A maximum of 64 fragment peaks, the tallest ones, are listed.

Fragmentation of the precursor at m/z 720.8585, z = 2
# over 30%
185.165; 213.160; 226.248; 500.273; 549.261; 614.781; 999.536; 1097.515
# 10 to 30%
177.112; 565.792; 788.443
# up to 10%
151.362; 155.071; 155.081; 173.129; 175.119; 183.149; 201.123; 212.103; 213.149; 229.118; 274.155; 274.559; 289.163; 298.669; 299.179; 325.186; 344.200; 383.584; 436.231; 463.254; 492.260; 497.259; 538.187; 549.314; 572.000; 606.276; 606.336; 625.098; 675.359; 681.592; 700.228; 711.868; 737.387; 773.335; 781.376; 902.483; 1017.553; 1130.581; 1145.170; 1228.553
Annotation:
mz,ion
175.119,y1 +R
289.163,y2 +N
436.231,y3 +F
549.314,y4 +I
606.336,y5 +G
773.335,y6 +S(ph)
1097.515,y9 +PNL
549.261,y9²⁺
1228.553,y10 +M
614.781,y10²⁺
213.160,b2 +VL
344.200,b3 +M
675.359,y6-H3PO4
788.443,y7-H3PO4
902.483,y8-H3PO4
999.536,y9-H3PO4
500.273,y9-H3PO4²⁺
1130.581,y10-H3PO4
565.792,y10-H3PO4²⁺
185.165,a2
212.103,int. PN
325.186,int. PNL
Peptide matches:
* VLMPNLS(ph)GIFNR | very strong, 99%
Mods: phosphorylation on S7 | Precursor error: +2.0 ppm | Matched intensity: 71% | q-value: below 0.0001 | Neutral mass: 1439.702 Da

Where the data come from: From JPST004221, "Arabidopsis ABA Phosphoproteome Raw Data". This sample is of Arabidopsis thaliana origin. Conditions of this sample: strain: Col-0; genotype: wild type; material: root; treatment: abscisic acid (ABA); dose: 50 µM; time: 0 min; extract: phosphopeptide enrichment (HAMMOC). Enzymatic digestion was performed using trypsin. Acquisition: HCD on Q Exactive.